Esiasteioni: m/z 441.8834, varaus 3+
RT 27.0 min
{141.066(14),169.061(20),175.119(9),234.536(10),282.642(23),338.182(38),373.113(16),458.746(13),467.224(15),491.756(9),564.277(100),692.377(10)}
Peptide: EGGM[+15.9949]QLKPEYR [secure]
Formula: C56H90N16O19S
Monoisotopic mass: 1322.6289 Da
Intensity explained: 88%
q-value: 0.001
Assignments: 169.061 -> b2-H2O, 175.119 -> y1, 282.642 -> y4²⁺, 338.182 -> y2, 373.113 -> b4-H2O, 458.746 -> y7-NH3²⁺, 467.224 -> y3, 564.277 -> y4, 692.377 -> y5

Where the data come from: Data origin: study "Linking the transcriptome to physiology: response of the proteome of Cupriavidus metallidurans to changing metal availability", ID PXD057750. Sample source (organism): Cupriavidus metallidurans CH34. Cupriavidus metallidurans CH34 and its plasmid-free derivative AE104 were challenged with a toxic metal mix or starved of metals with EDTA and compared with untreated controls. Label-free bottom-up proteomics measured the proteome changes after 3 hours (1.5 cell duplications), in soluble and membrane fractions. Enzyme: trypsin. Spectra from Orbitrap Exploris 480, fragmentation method HCD.